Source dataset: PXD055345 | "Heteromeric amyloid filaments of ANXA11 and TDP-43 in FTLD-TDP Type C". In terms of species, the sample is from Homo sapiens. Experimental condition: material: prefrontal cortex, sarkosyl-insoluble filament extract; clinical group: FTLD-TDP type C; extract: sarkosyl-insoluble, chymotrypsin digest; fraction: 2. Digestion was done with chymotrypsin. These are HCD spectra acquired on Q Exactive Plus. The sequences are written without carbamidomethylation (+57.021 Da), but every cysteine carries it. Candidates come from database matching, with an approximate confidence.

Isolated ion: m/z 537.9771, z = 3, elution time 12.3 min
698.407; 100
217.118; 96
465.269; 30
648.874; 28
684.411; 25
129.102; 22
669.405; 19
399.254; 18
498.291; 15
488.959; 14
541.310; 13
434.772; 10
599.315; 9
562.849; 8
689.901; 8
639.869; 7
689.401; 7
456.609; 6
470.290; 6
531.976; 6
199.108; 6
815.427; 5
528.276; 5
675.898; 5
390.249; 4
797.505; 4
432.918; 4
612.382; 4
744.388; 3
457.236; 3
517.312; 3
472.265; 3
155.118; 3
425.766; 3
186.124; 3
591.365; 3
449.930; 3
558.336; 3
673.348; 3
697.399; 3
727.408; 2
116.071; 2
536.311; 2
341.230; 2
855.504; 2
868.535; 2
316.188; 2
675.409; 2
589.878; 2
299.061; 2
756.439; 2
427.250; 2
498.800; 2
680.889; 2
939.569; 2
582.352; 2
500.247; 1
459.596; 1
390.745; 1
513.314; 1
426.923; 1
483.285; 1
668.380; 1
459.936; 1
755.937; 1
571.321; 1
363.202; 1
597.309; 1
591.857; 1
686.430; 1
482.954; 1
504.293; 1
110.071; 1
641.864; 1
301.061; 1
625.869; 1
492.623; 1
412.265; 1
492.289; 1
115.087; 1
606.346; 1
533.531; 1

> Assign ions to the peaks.
186.124 -> internal GK | 199.108 -> y2-H2O | 217.118 -> y2 | 316.188 -> y3 | 341.230 -> b3 | 390.249 -> b7-H2O^2+ | 399.254 -> b7^2+ | 412.265 -> b4 | 425.766 -> b8-H2O^2+ | 434.772 -> b8^2+ | 470.290 -> b9^2+ | 472.265 -> y10^2+ | 498.800 -> b10^2+ | 513.314 -> a5 | 531.976 -> precursor-H2O^3+ | 536.311 -> y11^2+ | 541.310 -> b5 | 562.849 -> b11^2+ | 582.352 -> b12-H2O^2+ | 591.365 -> b12^2+ | 639.869 -> b13-H2O^2+ | 648.874 -> b13^2+ | 669.405 -> b6 | 673.348 -> y7 | 689.401 -> b14-H2O^2+ | 689.901 -> b14-NH3^2+ | 698.407 -> b14^2+ | 744.388 -> y8 | 797.505 -> b7 | 815.427 -> y9 | 868.535 -> b8 | 939.569 -> b9

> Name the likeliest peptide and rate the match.
#1 LARAEKKAAGKGDVPT - 99%